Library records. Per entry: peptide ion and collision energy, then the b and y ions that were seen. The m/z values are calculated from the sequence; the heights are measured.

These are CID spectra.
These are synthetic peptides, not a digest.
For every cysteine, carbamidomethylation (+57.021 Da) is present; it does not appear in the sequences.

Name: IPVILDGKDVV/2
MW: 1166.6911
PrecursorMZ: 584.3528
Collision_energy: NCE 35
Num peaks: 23
211.144 6 b2
217.155 3 y2
310.213 33 b3
332.182 1 y3
373.208 2 y7++
423.297 49 b4
460.277 5 y4
476.279 21 b9++
479.284 2 y9++
517.298 23 y5
525.813 90 b10++
527.811 100 y10++
536.381 30 b5
632.325 32 y6
651.408 27 b6
708.429 5 b7
745.409 61 y7
836.524 6 b8
858.493 34 y8
951.551 14 b9
957.562 23 y9
1050.619 37 b10
1054.614 13 y10

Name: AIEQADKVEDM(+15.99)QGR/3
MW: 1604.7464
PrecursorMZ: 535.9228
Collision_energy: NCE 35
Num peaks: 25
185.128 7 b2
232.140 2 y2
311.634 4 y5++
314.171 3 b3
360.199 3 y3
376.156 3 y6++
425.690 2 y7++
428.232 2 b8++
442.230 2 b4
489.737 2 y8++
492.753 4 b9++
507.234 6 y4
513.267 5 b5
547.251 19 y9++
550.267 3 b10++
622.261 10 y5
623.785 4 b11++
628.294 1 b6
646.799 17 y11++
687.814 1 b12++
711.320 100 y12++
751.304 6 y6
756.389 4 b7
855.457 4 b8
984.500 1 b9

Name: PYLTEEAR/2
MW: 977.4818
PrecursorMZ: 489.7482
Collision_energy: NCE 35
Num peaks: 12
175.119 1 y1
246.156 15 y2
261.123 39 b2
374.207 17 b3
375.199 9 y3
475.255 4 b4
504.241 12 y4
604.298 3 b5
605.289 56 y5
718.373 100 y6
733.340 8 b6
881.436 17 y7

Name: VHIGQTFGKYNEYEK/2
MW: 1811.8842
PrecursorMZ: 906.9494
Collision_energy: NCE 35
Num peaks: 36
276.155 3 y2
350.219 23 b3
407.240 7 b4
439.219 15 y3
484.769 1 b9++
535.299 12 b5
566.301 2 b10++
568.261 5 y4
589.280 1 y9++
623.322 2 b11++
636.346 9 b6
639.804 3 y10++
682.304 14 y5
687.844 6 b12++
703.833 5 y11++
732.344 6 y12++
769.375 14 b13++
783.415 17 b7
788.886 100 y13++
833.897 41 b14++
840.436 11 b8
845.368 31 y6
857.415 41 y14++
968.531 18 b9
973.463 9 y7
1030.484 35 y8
1131.595 5 b10
1177.552 25 y9
1245.637 9 b11
1278.600 25 y10
1374.680 20 b12
1406.659 5 y11
1463.680 54 y12
1537.743 8 b13
1576.764 23 y13
1666.786 4 b14

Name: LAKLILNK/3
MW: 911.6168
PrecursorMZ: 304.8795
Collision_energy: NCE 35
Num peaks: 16
147.113 2 y1
157.115 6 b3++
185.128 7 b2
187.624 4 y3++
244.166 4 y4++
261.156 10 y2
270.199 8 b5++
313.223 1 b3
326.741 4 b6++
364.755 28 y6++
374.240 35 y3
400.274 100 y7++
426.307 5 b4
487.324 3 y4
539.392 5 b5
600.408 3 y5

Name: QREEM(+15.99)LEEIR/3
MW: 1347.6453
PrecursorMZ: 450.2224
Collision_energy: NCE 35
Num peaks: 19
175.119 19 y1
272.130 4 b4++
273.648 4 y4++
288.203 38 y2
330.190 19 y5++
345.647 65 b5++
402.189 38 b6++
403.707 12 y6++
414.210 8 b3
417.246 96 y3
466.711 31 b7++
531.232 23 b8++
543.252 8 b4
546.288 100 y4
587.774 8 b9++
610.801 8 y9++
659.372 65 y5
690.288 27 b5
803.372 8 b6

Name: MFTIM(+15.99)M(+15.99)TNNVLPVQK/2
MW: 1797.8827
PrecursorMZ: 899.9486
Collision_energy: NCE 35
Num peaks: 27
275.171 3 y2
374.240 2 y3
380.164 2 b3
456.269 1 y8++
471.293 100 y4
584.377 26 y5
640.283 2 b5
653.828 3 y11++
683.445 5 y6
710.370 3 y12++
760.894 7 y13++
787.319 2 b6
797.488 7 y7
834.428 2 y14++
888.366 3 b7
911.531 5 y8
1002.409 3 b8
1012.579 6 y9
1116.452 4 b9
1159.614 8 y10
1215.521 20 b10
1306.649 12 y11
1328.605 62 b11
1419.733 1 y12
1520.781 1 y13
1524.726 7 b13
1652.784 3 b14